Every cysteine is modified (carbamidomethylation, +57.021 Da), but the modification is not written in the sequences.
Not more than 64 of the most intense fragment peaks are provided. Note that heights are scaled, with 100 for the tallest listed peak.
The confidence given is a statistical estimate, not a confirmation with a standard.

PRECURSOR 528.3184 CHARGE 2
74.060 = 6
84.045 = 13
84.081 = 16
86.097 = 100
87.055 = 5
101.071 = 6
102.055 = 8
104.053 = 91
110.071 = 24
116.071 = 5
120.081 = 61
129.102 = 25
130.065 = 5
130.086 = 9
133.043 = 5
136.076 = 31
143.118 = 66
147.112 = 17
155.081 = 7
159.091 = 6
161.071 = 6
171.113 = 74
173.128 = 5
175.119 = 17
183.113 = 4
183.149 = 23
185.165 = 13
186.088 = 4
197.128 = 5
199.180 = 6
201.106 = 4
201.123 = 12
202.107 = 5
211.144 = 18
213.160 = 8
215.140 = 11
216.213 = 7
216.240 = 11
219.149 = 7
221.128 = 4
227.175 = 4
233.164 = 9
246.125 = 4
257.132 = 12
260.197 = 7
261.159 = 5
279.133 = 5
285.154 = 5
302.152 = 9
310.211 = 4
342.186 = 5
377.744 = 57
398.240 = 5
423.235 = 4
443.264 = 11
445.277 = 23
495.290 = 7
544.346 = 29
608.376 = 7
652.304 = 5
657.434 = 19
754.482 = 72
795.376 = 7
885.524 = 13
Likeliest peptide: AVMPLVGQLK
Posterior probability: 99%
Elemental formula: C48H86N12O12S
Precursor mass error: +1.3 ppm
Share of listed intensity explained: 70%
Backbone bonds with an ion: 7 of 9
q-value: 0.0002
Measured neutral mass: 1054.622 Da
Residues the ladder does not order: A1-V2, G7-Q8
Fragment assignments: immonium Q-NH3 (84.045); immonium K-NH3 (84.081); immonium L/I (86.097); immonium Q (101.071); immonium M (104.053); y1-H2O+ (129.102); y1-NH3+ (130.086); a2+ (143.118); y1+ (147.112); b2+ (171.113); int(PL-CO) (183.149); int(LV-CO) (185.165); int(GQ) (186.088); int(PL) (211.144); int(LV) (213.160); y2+ (260.197); int(VGQ) (285.154); b3+ (302.152); int(PLV) (310.211); int(MPL) (342.186); y7++ (377.744); int(LVGQ) (398.240); y8++ (443.264); y4+ (445.277); int(PLVGQ) (495.290); y5+ (544.346); int(PLVGQL) (608.376); y6+ (657.434); y7+ (754.482); y8+ (885.524)

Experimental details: Peptides were generated by digestion with trypsin. Mass spectrometer: Q Exactive HF-X. Fragmentation method: HCD.